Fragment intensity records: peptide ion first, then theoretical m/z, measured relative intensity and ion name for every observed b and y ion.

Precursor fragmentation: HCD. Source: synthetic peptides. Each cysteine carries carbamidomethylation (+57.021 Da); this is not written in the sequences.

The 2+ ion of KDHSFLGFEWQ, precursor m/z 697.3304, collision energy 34
* 147.08 / 1000 <y1>
* 244.13 / 80 <b2>
* 333.16 / 340 <y2>
* 381.19 / 60 <b3>
* 393.20 / 20 <b7++>
* 462.20 / 20 <y3>
* 466.73 / 60 <b8++>
* 468.22 / 50 <b4>
* 531.26 / 100 <b9++>
* 615.29 / 80 <b5>
* 624.30 / 30 <b10++>
* 728.37 / 130 <b6>
* 785.39 / 90 <b7>
* 932.46 / 120 <b8>
* 1061.51 / 320 <b9>
* 1247.58 / 60 <b10>

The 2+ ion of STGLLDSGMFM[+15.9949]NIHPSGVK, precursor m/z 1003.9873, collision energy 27
* 147.11 / 40 <y1>
* 246.11 / 90 <b3>
* 303.20 / 70 <y3>
* 359.19 / 250 <b4>
* 472.28 / 120 <b5>
* 487.29 / 1000 <y5>
* 587.30 / 90 <b6>
* 624.35 / 290 <y6>
* 768.35 / 170 <y14++>
* 824.89 / 140 <y15++>
* 851.47 / 100 <y8>
* 909.95 / 270 <y17++>
* 998.51 / 120 <y9>
* 1145.58 / 170 <y10>
* 1333.64 / 210 <y12>
* 1383.63 / 90 <b13>
* 1420.67 / 320 <y13>
* 1520.69 / 300 <b14>
* 1535.70 / 290 <y14>
* 1648.78 / 150 <y15>

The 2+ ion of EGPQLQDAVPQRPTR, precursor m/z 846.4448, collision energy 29
* 175.12 / 118 <y1>
* 373.22 / 206 <y3>
* 412.18 / 59 <b4>
* 462.77 / 559 <y8++>
* 520.29 / 29 <y9++>
* 525.27 / 59 <b5>
* 640.86 / 59 <y11++>
* 653.33 / 59 <b6>
* 753.41 / 206 <y13++>
* 754.43 / 206 <y6>
* 768.35 / 177 <b7>
* 781.92 / 1000 <y14++>
* 924.54 / 559 <y8>
* 938.46 / 88 <b9>
* 1039.56 / 59 <y9>
* 1167.62 / 59 <y10>
* 1319.67 / 88 <b12>
* 1517.77 / 59 <b14>

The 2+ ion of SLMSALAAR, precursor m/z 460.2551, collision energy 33
* 175.12 / 250 <y1>
* 201.12 / 380 <b2>
* 246.16 / 30 <y2>
* 317.19 / 110 <y3>
* 332.16 / 20 <b3>
* 360.20 / 10 <y7++>
* 430.28 / 180 <y4>
* 501.31 / 260 <y5>
* 588.35 / 840 <y6>
* 719.39 / 1000 <y7>
* 832.47 / 10 <y8>

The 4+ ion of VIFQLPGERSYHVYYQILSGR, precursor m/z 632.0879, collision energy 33
* 175.12 / 30 <y1>
* 213.16 / 260 <b2>
* 232.14 / 30 <y2>
* 319.17 / 110 <y3>
* 360.23 / 10 <b3>
* 432.26 / 220 <y4>
* 488.29 / 10 <b4>
* 545.34 / 180 <y5>
* 618.33 / 20 <y10++>
* 642.33 / 80 <y16+++>
* 673.40 / 190 <y6>
* 680.02 / 60 <y17+++>
* 714.38 / 20 <b12++>
* 722.71 / 20 <y18+++>
* 771.73 / 120 <y19+++>
* 821.43 / 50 <y13++>
* 836.46 / 280 <y7>
* 914.46 / 50 <y15++>
* 962.99 / 1000 <y16++>
* 999.53 / 360 <y8>
* 1019.53 / 280 <y17++>
* 1083.56 / 60 <y18++>
* 1098.59 / 100 <y9>
* 1235.65 / 10 <y10>